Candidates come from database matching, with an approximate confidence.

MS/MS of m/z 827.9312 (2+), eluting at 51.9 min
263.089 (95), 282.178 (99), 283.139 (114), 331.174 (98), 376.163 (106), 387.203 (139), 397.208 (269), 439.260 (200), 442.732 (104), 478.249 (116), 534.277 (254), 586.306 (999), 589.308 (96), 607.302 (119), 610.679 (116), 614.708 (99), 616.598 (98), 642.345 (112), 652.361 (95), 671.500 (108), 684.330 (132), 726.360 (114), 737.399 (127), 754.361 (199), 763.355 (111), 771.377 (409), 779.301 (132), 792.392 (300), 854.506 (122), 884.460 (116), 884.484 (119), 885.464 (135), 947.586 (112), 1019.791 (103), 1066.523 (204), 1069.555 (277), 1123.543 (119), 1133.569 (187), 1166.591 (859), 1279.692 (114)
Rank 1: ALMAAQNAIANPLLDE 99%
Modified residues: none | Formula: C71H119N19O24S | Calculated mass: 1653.8396 Da | Intensity explained: 47% | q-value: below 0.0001 | Source protein: Cell division protein FtsZ (ftsZ, B8H080) | Species: Caulobacter vibrioides | Observed mass: 1653.848 Da | Termini: one end was not made by the enzyme
Matched peaks: 263.089 -> y2, 387.203 -> b4, 439.260 -> internal-PLLD, 586.306 -> b6, 754.361 -> b8-17, 771.377 -> b8, 884.460 -> b9, 884.484 -> y8, 1069.555 -> b11, 1166.591 -> b12, 1279.692 -> b13

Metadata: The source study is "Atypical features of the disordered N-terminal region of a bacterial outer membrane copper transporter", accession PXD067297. The analysed material came from Caulobacter vibrioides NA1000. Recorded for this sample: strain: NA1000; medium: PYE. The peptides result from digestion with trypsin. Note that the instrument was timsTOF Pro.